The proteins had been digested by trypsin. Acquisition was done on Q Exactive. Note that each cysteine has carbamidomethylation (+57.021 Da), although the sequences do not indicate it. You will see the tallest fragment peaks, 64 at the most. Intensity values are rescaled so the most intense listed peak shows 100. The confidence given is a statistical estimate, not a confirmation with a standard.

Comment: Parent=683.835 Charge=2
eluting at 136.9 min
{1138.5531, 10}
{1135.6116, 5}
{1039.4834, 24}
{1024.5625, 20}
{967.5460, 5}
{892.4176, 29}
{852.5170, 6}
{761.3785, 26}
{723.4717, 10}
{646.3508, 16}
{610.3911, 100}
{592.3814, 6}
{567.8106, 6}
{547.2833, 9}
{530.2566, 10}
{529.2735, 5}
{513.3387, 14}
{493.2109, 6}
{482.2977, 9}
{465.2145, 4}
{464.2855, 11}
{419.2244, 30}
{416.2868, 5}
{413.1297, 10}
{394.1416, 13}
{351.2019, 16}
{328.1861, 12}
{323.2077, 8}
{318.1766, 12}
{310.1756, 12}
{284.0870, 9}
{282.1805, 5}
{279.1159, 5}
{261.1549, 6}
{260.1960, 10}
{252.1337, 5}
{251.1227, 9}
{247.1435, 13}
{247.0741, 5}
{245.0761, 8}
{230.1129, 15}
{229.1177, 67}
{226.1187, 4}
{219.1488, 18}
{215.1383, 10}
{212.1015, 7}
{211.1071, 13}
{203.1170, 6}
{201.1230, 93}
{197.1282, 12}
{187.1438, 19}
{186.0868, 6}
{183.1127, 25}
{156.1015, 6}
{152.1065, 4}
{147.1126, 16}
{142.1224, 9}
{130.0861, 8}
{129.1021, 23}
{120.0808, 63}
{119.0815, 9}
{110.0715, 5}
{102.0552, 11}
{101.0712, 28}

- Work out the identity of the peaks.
  101.0712 Imm-Q; 102.0552 a1; 120.0808 Imm-F; 129.1021 y1-H2O; 130.0861 y1-NH3; 147.1126 y1; 201.1230 a2; 211.1071 b2-H2O; 212.1015 internal QT-H2O; 219.1488 internal VF-CO; 229.1177 b2; 230.1129 internal QT; 247.0741 internal MD; 247.1435 internal VF; 251.1227 internal FM-CO; 261.1549 y2; 279.1159 internal FM; 310.1756 b3-H2O; 318.1766 y3; 328.1861 b3; 394.1416 internal FMD; 419.2244 y4; 493.2109 internal VFMD; 529.2735 y5-H2O; 530.2566 y5-NH3; 547.2833 y5; 646.3508 y6; 761.3785 y7; 892.4176 y8; 1039.4834 y9; 1138.5531 y10

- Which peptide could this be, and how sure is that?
  EVVFMDVQTGNK, almost certain, 99%
Probably co-isolated: LTQGDELPPGVLK (2+), giving 215.1383 b2; 260.1960 y2; 416.2868 y4; 513.3387 y5; 610.3911 y6; 723.4717 y7; 852.5170 y8; 967.5460 y9; 1024.5625 y10